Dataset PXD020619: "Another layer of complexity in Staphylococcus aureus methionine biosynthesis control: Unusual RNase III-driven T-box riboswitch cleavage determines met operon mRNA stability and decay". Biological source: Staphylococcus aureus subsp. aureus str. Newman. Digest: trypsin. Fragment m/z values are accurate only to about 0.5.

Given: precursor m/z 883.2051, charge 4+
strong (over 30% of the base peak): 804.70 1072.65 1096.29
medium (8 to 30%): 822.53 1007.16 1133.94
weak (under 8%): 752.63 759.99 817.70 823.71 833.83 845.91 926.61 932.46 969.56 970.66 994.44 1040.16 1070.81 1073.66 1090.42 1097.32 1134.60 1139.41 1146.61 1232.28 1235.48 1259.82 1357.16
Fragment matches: 817.70 y8, 845.91 y24^3+, 926.61 y26^3+, 969.56 y27^3+, 1096.29 y31^3+, 1133.94 y32^3+, 1139.41 y21^2+, 1232.28 y23^2+
First choice: MIAPVLEELAADYEGKADILKLDVDENPSTAAK
Probability: 90%
Mods: none
Formula: C155H253N37O54S
Theoretical neutral mass: 3528.7909 Da
Intensity explained: 41%
Cleavages seen: 8 of 32
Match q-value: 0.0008
Measured neutral mass: 3528.791 Da